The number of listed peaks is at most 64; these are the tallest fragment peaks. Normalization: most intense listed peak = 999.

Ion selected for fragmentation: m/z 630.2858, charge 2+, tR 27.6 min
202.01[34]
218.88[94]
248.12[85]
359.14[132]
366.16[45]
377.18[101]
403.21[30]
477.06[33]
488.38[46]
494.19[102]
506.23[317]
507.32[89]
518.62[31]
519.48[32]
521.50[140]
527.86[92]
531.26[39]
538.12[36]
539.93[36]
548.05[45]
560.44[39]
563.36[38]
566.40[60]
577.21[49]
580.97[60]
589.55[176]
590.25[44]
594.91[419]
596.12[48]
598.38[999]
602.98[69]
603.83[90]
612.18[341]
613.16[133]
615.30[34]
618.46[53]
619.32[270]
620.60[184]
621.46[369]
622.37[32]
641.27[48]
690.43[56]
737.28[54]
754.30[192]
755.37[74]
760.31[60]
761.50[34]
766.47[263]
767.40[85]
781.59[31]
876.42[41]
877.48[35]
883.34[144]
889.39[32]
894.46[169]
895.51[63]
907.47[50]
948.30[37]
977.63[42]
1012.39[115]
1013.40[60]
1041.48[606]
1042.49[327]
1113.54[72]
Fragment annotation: y2 248.12; y3-18 359.14; b3 366.16; y3 377.18; b4-17 477.06; b4 494.19; y4 506.23; y4 M+1 507.32; y8^2+ 521.50; y9^2+ 594.91; y5 619.32; prec-18^2+ 621.46; b5 641.27; b6-17 737.28; b6 754.30; b6 M+1 755.37; y6 766.47; y6 M+1 767.40; y7-18 876.42; b7 883.34; y7 894.46; y7 M+1 895.51; b8 1012.39; b8 M+1 1013.40; y8 1041.48; y8 M+1 1042.49; b9 1113.54
Best candidate: AM(ox)M(ox)QFLEETK (secure)
Modifications: oxidation on M2 and oxidation on M3 | Monoisotopic mass: 1258.5574 Da | Precursor mass error: -0.2 ppm | Explained intensity: 57% | Bond coverage: 9 of 9 | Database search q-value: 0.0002 | Measured neutral mass: 1258.557 Da | Residues whose order the peaks leave open: none

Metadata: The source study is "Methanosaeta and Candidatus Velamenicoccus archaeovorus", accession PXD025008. Sample conditions: run type: fraction series; organism: Methanosaeta and Candidatus Velamenicoccus archaeovorus (enrichment culture); material: cells; medium: methanogenic medium with limonene as carbon source; extract: 10 000 S pellet (10kS cells); fraction: gel slice 01. Digestion enzyme: trypsin. The instrument was LTQ Orbitrap Velos, and the fragmentation method was CID. Low-resolution MS/MS; allow 0.5 m/z on fragment masses.